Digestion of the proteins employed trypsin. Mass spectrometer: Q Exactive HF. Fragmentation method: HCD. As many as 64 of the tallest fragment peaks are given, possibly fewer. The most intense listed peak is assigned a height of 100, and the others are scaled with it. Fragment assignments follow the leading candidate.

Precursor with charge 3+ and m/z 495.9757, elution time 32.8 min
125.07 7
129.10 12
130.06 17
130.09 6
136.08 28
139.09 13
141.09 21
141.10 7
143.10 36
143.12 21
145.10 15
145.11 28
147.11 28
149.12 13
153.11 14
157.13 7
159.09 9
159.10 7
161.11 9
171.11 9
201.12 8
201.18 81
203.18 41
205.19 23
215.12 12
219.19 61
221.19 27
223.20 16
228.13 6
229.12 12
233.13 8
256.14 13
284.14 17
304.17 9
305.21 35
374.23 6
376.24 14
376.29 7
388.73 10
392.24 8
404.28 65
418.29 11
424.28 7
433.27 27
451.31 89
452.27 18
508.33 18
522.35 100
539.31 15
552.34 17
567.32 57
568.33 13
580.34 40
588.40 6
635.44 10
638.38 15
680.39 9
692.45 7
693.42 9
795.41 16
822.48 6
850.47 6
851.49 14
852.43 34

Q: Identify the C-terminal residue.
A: K, lysine.

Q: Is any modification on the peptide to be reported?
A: Yes. The peptide carries the following: an iTRAQ 8-plex tag on the N-terminus and an iTRAQ 8-plex tag on K9.

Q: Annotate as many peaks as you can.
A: 305.21 whole tag; 376.24 b1; 433.27 b2; 451.31 y1; 522.35 y2; 552.34 a3; 580.34 b3; 635.44 y3; 692.45 y4; 693.42 b4; 851.49 b6

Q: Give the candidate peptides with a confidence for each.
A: (+304.21)-AGFLTGIAK(+304.21)
Conf.: near certain
Alternative assignments: none found

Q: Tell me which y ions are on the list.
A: y1, y2, y3 and y4.

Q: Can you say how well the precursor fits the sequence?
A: m/z (calc) = 495.9798; error = -8.3 ppm.